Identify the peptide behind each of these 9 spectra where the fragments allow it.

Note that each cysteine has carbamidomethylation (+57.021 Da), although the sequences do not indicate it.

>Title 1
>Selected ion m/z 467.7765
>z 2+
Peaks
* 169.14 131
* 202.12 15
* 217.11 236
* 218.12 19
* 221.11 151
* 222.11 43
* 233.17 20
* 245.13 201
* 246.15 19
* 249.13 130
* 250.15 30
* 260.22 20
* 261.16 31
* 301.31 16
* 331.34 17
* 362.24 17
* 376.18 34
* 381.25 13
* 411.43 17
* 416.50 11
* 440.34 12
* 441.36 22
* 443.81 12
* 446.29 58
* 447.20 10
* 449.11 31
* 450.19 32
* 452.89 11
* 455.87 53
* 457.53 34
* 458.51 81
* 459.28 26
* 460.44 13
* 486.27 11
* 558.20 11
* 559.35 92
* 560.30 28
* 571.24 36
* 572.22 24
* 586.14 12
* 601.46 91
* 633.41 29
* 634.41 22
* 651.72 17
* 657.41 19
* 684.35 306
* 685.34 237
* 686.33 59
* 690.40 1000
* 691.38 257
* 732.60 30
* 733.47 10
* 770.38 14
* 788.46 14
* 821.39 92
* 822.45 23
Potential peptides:
1) IMMLSVIK (50%)
2) IMMLSVLK (50%)
I/L variants: identical fragment masses.
Assignments for the leading candidate: 217.11 (a2), 245.13 (b2), 376.18 (b3), 446.29 (y4), 447.20 (y4+i), 458.51 (prec-18^2), 559.35 (y5), 560.30 (y5+i), 690.40 (y6), 691.38 (y6+i), 821.39 (y7), 822.45 (y7+i)

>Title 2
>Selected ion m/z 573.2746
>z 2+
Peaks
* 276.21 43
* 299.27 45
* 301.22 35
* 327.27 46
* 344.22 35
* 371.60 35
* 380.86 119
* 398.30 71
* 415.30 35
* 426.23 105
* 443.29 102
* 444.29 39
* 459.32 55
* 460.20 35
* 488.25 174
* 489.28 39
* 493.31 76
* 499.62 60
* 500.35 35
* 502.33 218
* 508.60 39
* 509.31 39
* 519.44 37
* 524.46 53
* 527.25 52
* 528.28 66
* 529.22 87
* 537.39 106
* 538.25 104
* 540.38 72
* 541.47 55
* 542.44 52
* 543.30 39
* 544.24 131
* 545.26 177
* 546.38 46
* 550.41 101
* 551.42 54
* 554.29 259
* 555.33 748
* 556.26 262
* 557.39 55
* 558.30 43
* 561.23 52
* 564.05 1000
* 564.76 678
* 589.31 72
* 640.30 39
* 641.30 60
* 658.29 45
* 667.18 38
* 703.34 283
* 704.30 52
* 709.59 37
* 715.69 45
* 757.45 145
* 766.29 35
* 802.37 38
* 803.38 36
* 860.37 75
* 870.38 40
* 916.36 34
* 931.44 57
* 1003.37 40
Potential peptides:
1) AASNVNTPDEK (99%)
Theoretical neutral mass: 1144.5360 Da
Intensity explained: 36%
Assignments: 276.21 (y2), 327.27 (b4-17), 344.22 (b4), 426.23 (b5-17), 443.29 (b5), 444.29 (b5+i), 488.25 (y4), 489.28 (y4+i), 502.33 (y9^2), 564.05 (prec-18^2), 589.31 (y5), 640.30 (b7-18), 641.30 (b7-17), 658.29 (b7), 703.34 (y6), 704.30 (y6+i), 802.37 (y7), 870.38 (b9), 916.36 (y8), 1003.37 (y9)

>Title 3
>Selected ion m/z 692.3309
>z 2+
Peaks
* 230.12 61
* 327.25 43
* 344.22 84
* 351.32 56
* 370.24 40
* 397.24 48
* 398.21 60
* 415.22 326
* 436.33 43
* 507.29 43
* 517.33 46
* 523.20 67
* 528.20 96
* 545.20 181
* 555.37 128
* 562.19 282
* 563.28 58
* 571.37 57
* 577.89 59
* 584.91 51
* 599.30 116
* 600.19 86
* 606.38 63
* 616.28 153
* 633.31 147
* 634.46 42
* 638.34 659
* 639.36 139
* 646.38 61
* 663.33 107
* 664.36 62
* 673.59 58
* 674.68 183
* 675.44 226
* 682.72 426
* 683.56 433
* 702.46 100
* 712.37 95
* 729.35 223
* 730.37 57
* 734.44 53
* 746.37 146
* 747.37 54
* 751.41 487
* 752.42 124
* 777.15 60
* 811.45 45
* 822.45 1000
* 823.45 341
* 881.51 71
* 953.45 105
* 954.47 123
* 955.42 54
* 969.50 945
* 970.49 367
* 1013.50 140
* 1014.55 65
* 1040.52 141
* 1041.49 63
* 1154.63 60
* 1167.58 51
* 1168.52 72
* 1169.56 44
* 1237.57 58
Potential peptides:
1) DNNAFAIDTAGFK (99%)
Theoretical neutral mass: 1382.6466 Da
Intensity explained: 71%
Assignments: 230.12 (b2), 327.25 (b3-17), 344.22 (b3), 351.32 (y3), 397.24 (b4-18), 398.21 (b4-17), 415.22 (b4), 523.20 (y5), 545.20 (b5-17), 562.19 (b5), 563.28 (b5+i), 577.89 (y11^2), 616.28 (b6-17), 633.31 (b6), 634.46 (b6+i), 638.34 (y6), 639.36 (y6+i), 683.56 (prec-18^2), 729.35 (b7-17), 730.37 (b7-17+i), 734.44 (y7-17), 746.37 (b7), 747.37 (b7+i), 751.41 (y7), 752.42 (y7+i), 822.45 (y8), 823.45 (y8+i), 969.50 (y9), 970.49 (y9+i), 1040.52 (y10), 1041.49 (y10+i), 1154.63 (y11), 1237.57 (b12)

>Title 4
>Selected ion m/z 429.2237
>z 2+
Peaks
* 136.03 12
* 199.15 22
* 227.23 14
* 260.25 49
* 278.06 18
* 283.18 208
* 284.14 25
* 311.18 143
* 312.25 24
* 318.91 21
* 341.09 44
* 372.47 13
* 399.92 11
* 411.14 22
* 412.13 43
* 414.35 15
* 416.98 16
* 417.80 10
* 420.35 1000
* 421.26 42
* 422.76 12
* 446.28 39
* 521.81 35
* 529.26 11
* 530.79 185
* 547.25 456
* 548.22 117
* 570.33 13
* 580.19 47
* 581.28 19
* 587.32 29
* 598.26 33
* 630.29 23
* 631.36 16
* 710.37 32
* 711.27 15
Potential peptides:
1) FYTGEIK (99%)
Theoretical neutral mass: 856.4331 Da
Intensity explained: 77%
Assignments: 136.03 (imm. Y), 260.25 (y2), 283.18 (a2), 311.18 (b2), 412.13 (b3), 420.35 (prec-18^2), 446.28 (y4), 547.25 (y5), 548.22 (y5+i), 580.19 (b5-18), 581.28 (b5-18+i), 598.26 (b5), 710.37 (y6)

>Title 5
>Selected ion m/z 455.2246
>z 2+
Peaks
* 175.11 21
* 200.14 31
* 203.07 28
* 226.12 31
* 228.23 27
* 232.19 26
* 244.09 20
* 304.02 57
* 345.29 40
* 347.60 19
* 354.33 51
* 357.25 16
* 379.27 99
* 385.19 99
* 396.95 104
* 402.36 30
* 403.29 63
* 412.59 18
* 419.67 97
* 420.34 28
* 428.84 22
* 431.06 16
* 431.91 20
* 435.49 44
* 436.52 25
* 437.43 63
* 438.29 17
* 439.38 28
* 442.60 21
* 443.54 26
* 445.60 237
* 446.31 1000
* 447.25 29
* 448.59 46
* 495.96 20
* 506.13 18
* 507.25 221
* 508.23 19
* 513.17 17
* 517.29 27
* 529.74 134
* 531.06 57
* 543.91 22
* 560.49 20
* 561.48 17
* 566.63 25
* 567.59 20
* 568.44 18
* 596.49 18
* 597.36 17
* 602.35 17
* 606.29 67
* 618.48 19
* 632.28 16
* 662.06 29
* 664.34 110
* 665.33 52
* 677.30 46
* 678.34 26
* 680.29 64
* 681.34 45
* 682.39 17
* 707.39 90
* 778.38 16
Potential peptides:
1) SDTVQFGR (99%)
Theoretical neutral mass: 908.4352 Da
Intensity explained: 47%
Protein match: Dual oxidase maturation factor 1 (CGI_10023211, K1R7Y4)
Protein positions: 416-423
Species: Magallana gigas
Assignments: 203.07 (b2), 232.19 (y2), 304.02 (b3), 379.27 (y3), 385.19 (b4-18), 403.29 (b4), 446.31 (prec-18^2), 507.25 (y4), 508.23 (y4+i), 606.29 (y5), 707.39 (y6)

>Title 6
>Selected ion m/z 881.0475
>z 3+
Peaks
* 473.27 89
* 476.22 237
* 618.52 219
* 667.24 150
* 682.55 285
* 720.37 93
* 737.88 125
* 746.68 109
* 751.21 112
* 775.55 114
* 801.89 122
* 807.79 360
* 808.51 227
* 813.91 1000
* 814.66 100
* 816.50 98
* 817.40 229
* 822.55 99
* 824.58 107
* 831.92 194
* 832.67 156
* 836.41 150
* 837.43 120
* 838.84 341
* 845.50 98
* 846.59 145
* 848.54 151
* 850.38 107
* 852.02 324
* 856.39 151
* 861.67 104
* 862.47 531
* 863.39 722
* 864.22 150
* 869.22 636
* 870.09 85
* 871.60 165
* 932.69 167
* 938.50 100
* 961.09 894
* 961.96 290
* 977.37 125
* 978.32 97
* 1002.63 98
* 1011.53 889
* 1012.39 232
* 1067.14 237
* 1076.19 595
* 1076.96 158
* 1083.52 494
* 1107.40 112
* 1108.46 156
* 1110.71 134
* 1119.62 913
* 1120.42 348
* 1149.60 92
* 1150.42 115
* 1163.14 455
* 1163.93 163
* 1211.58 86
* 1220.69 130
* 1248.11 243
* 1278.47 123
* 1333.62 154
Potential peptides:
1) SDNSSETGGGQEEKKEEEEDSLEK (99%)
Theoretical neutral mass: 2640.1158 Da
Intensity explained: 47%
Assignments: 476.22 (y4), 618.52 (y10^2), 682.55 (y11^2), 720.37 (y6), 813.91 (y22^3), 817.40 (b9-18), 852.02 (y23^3), 932.69 (y16^2), 961.09 (y17^2), 1011.53 (y18^2), 1076.19 (y19^2), 1083.52 (b20^2), 1107.40 (y9), 1119.62 (y20^2), 1149.60 (b12), 1163.14 (y21^2), 1248.11 (b23^2), 1278.47 (b13)

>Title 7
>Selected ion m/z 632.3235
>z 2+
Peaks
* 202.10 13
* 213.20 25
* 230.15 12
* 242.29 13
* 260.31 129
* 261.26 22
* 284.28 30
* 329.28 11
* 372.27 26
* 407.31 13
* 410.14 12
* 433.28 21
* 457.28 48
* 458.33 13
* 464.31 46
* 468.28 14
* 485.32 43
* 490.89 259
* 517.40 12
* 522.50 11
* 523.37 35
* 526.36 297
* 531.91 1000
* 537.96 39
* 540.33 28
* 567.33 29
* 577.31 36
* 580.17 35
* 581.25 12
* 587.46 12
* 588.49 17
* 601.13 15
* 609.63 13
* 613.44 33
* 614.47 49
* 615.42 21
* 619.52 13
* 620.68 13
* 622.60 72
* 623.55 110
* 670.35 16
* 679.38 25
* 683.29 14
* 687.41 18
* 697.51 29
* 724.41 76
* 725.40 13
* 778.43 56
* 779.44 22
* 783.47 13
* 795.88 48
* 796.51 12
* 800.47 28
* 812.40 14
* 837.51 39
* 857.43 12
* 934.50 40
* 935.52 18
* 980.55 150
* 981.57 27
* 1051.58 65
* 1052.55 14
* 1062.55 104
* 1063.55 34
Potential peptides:
1) SNPQLFLGMEK (99%)
Theoretical neutral mass: 1262.6329 Da
Intensity explained: 43%
Assignments: 464.31 (y4), 531.91 (y9^2), 540.33 (b5), 577.31 (y5), 623.55 (prec-18^2), 687.41 (b6), 724.41 (y6), 725.40 (y6+i), 800.47 (b7), 837.51 (y7), 1062.55 (y9), 1063.55 (y9+i)

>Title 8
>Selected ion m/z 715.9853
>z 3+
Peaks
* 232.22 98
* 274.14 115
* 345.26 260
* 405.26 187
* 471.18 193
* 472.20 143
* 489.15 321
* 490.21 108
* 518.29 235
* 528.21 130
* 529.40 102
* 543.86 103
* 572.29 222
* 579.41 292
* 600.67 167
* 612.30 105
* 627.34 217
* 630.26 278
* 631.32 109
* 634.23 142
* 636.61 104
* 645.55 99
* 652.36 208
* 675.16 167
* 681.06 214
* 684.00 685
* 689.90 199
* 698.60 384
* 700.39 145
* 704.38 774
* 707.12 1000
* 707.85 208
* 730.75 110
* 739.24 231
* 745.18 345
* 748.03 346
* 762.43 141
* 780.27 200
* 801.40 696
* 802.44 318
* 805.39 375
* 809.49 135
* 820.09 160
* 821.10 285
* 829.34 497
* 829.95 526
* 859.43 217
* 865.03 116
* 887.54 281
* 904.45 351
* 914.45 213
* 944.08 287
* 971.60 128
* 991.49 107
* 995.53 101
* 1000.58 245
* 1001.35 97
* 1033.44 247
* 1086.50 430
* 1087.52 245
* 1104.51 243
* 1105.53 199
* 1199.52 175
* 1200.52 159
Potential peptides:
1) GSDTGAYQCMSENSEGVLLK (99%)
Theoretical neutral mass: 2144.9354 Da
Intensity explained: 29%
Assignments: 471.18 (b6-18), 489.15 (b6), 490.21 (b6+i), 634.23 (b7-18), 652.36 (b7), 684.00 (y12^2), 745.18 (b14^2 or y7), 748.03 (y13^2), 780.27 (b8), 809.49 (b15^2), 829.34 (y14^2), 859.43 (y8), 865.03 (y15^2), 887.54 (b17^2), 944.08 (y17^2 or b18^2), 971.60 (y9-17), 991.49 (b19-18^2), 1000.58 (b19^2)

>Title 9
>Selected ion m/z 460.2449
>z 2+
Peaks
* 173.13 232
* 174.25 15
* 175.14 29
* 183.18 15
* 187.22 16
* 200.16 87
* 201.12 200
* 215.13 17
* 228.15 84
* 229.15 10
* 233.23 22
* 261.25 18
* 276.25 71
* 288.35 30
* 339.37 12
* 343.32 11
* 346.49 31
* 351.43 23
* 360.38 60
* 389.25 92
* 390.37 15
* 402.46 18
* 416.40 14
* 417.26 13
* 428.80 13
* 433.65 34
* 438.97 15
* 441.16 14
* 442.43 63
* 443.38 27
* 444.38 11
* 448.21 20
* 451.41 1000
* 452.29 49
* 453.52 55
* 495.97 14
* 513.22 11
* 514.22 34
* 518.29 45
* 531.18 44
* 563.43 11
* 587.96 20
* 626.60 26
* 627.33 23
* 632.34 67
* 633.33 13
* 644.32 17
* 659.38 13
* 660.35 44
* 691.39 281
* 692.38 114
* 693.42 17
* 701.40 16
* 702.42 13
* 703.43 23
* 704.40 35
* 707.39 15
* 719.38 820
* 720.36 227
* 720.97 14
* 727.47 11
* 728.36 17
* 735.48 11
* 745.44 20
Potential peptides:
1) SLSNEITR (99%)
Theoretical neutral mass: 918.4771 Da
Intensity explained: 67%
Protein match: Signal peptide, CUB and EGF-like domain-containing protein 3 (CGI_10020353, K1R890)
Protein positions: 163-170
Species: Magallana gigas
Assignments: 173.13 (a2), 175.14 (y1), 201.12 (b2), 276.25 (y2), 360.38 (y6^2), 389.25 (y3), 390.37 (y3+i), 451.41 (prec-18^2), 514.22 (b5-17), 518.29 (y4), 531.18 (b5), 627.33 (b6-17), 632.34 (y5), 633.33 (y5+i), 719.38 (y6), 720.36 (y6+i)

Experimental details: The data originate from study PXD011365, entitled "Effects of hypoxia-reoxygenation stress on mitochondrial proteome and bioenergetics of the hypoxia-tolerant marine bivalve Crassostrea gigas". The sample is from Magallana gigas. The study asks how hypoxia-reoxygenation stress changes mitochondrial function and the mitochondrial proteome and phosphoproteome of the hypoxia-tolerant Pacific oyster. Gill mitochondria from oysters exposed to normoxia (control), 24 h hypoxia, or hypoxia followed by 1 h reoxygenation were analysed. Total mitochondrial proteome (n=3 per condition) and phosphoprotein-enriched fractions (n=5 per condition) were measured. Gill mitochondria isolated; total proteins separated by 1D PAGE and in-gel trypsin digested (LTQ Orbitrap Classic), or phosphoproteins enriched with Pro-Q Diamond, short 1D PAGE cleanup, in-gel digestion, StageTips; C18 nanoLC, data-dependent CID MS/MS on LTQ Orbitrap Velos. Cleaved with trypsin. The fragment scans are low resolution (about ±0.5 m/z).